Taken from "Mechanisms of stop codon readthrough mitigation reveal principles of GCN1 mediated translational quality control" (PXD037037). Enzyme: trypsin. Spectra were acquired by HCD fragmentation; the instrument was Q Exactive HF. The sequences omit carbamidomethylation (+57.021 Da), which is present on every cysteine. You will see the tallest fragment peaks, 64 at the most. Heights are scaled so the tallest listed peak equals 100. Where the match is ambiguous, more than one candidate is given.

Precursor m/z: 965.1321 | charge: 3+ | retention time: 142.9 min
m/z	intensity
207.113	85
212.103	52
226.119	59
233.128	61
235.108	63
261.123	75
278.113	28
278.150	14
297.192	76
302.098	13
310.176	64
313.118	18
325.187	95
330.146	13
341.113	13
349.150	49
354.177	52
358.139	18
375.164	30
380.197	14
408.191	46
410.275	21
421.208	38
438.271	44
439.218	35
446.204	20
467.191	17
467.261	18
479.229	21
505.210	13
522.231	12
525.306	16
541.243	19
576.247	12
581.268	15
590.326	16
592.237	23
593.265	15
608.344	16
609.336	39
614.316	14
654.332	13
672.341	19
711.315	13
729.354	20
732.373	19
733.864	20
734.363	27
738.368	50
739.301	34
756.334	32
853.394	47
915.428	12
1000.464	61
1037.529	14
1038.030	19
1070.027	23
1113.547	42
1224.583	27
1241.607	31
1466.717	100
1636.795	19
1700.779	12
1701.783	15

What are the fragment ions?
mz,ion
310.18,y2+ +YK
439.22,y3+ +E
738.37,y6+ +EGI
1000.46,y8+ +FD
1113.55,y9+ +L
1241.61,y10+ +Q
1466.72,y12+ +PQ
733.86,y12++
1700.78,y14+ +SM(+15.99)
1224.58,y21++
235.11,b2+ +AY
349.15,b3+ +N
446.20,b4+ +P
756.33,b6+ +YF
853.39,b7+ +P
421.21,y3-H2O+
1636.80,y14-CH4SO+
592.24,b5-NH3+
207.11,a2+
212.10,NP internal
226.12,PQ internal
233.13,PY-CO internal
261.12,PY internal
278.11,YN internal
302.10,DEG internal
325.19,PGGI internal
354.18,PQQ internal
375.16,YNP internal
408.19,PYF internal
438.27,PGGII internal
467.26,PQQL internal
522.23,NPYF internal
525.31,PGGIIS internal
729.35,PQQLFD internal
734.36,y12++ M+1
1701.78,y14+ M+1

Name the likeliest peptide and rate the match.
AYNPYFPGGIISM(+15.99)PQQLFDEGIEYK
Assignment confidence: near certain, 98%

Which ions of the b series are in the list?
b2, b3, b4, b6 and b7.